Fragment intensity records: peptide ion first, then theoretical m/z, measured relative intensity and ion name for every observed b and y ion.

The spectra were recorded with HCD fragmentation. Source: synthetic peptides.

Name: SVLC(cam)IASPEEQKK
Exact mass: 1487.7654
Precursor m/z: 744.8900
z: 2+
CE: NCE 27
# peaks
147.113 <7>(y(1)) 187.108 <33>(b(2))
275.208 <6>(y(2)) 300.192 <23>(b(3))
403.266 <5>(y(3)) 460.222 <32>(b(4))
515.282 <5>(y(9)^2) 532.309 <8>(y(4))
573.307 <13>(b(5)) 595.298 <38>(y(10)^2)
644.344 <8>(b(6)) 651.840 <84>(y(11)^2)
701.374 <9>(y(12)^2) 731.376 <5>(b(7))
758.404 <51>(y(6)) 828.428 <5>(b(8))
845.436 <65>(y(7)) 916.473 <100>(y(8))
1029.557 <46>(y(9)) 1189.588 <44>(y(10))
1302.672 <20>(y(11))

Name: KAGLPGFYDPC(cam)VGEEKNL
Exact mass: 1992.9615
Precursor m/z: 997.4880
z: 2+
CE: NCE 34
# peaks
132.102 <1>(y(1)) 200.139 <13>(b(2))
246.145 <13>(y(2)) 257.161 <14>(b(3))
370.245 <100>(b(4)) 374.240 <36>(y(3))
467.298 <6>(b(5)) 503.282 <16>(y(4))
524.319 <5>(b(6)) 671.388 <17>(b(7))
681.829 <2>(b(13)^2) 689.346 <20>(y(6))
788.415 <9>(y(7)) 812.869 <9>(y(14)^2)
834.451 <21>(b(8)) 931.941 <5>(b(17)^2)
933.441 <4>(y(17)^2) 948.445 <4>(y(8))
949.478 <75>(b(9)) 1045.498 <87>(y(9))
1160.525 <6>(y(10)) 1206.561 <7>(b(11))
1305.630 <7>(b(12)) 1362.651 <3>(b(13))
1491.694 <3>(b(14)) 1620.736 <3>(b(15))
1624.731 <6>(y(14))

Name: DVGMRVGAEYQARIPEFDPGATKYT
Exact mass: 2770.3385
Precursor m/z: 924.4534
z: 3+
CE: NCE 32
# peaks
120.066 <1>(y(1)) 215.103 <1>(b(2))
272.124 <2>(b(3)) 283.129 <5>(y(2))
403.165 <1>(b(4)) 411.224 <7>(y(3))
458.221 <1>(b(9)^2) 512.271 <3>(y(4))
559.266 <2>(b(5)) 583.309 <1>(y(5))
603.782 <1>(b(11)^2) 640.330 <1>(y(6))
658.334 <1>(b(6)) 717.351 <6>(b(13)^2)
737.383 <15>(y(7)) 773.893 <5>(b(14)^2)
786.393 <1>(b(8)) 822.420 <1>(b(15)^2)
886.941 <8>(b(16)^2) 915.435 <3>(b(9))
960.475 <17>(b(17)^2) 1017.989 <100>(b(18)^2)
1066.515 <1>(b(19)^2) 1078.499 <1>(b(10))
1095.026 <6>(b(20)^2) 1130.544 <10>(b(21)^2)
1181.068 <8>(b(22)^2) 1206.557 <1>(b(11))
1245.116 <2>(b(23)^2)

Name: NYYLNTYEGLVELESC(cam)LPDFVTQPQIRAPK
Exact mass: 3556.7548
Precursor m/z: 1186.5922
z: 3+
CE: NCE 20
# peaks
278.114 <53>(b(2)) 405.253 <6>(y(7)^2)
441.177 <100>(b(3)) 469.283 <4>(y(8)^2)
519.806 <4>(y(9)^2) 554.261 <35>(b(4))
642.875 <7>(y(11)^2) 668.304 <13>(b(5))
748.915 <20>(y(13)^2) 769.352 <21>(b(6))
805.457 <6>(y(14)^2) 809.499 <19>(y(7))
885.472 <5>(y(15)^2) 928.988 <9>(y(16)^2)
932.415 <5>(b(7)) 993.509 <12>(y(17)^2)
1038.605 <5>(y(9)) 1050.051 <13>(y(18)^2)
1061.457 <8>(b(8)) 1114.573 <29>(y(19)^2)
1164.107 <24>(y(20)^2) 1220.649 <9>(y(21)^2)
1231.563 <7>(b(10)) 1249.160 <37>(y(22)^2)
1284.742 <6>(y(11)) 1313.681 <35>(y(23)^2)
1330.631 <7>(b(11)) 1395.213 <27>(y(24)^2)
1445.736 <22>(y(25)^2) 1496.822 <6>(y(13))
1502.758 <35>(y(26)^2) 1559.300 <19>(y(27)^2)
1640.832 <5>(y(28)^2) 1657.806 <4>(b(28)^2)

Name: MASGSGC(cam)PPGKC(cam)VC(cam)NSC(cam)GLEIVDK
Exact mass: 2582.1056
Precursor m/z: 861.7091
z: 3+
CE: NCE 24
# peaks
147.113 <3>(y(1)) 203.085 <11>(b(2))
262.140 <7>(y(2)) 290.117 <4>(b(3))
361.208 <7>(y(3)) 474.292 <4>(y(4))
603.335 <3>(y(5)) 647.792 <2>(y(11)^2)
651.223 <11>(b(7)) 773.440 <4>(y(7))
777.341 <2>(y(13)^2) 869.900 <3>(y(15)^2)
918.426 <10>(y(16)^2) 933.471 <6>(y(8))
966.952 <100>(y(17)^2) 1020.503 <6>(y(9))
1046.968 <12>(y(18)^2) 1055.418 <2>(b(20)^2)
1075.479 <13>(y(19)^2) 1118.995 <9>(y(20)^2)
1134.546 <7>(y(10)) 1147.505 <14>(y(21)^2)
1191.021 <22>(y(22)^2) 1226.540 <5>(y(23)^2)
1294.577 <6>(y(11))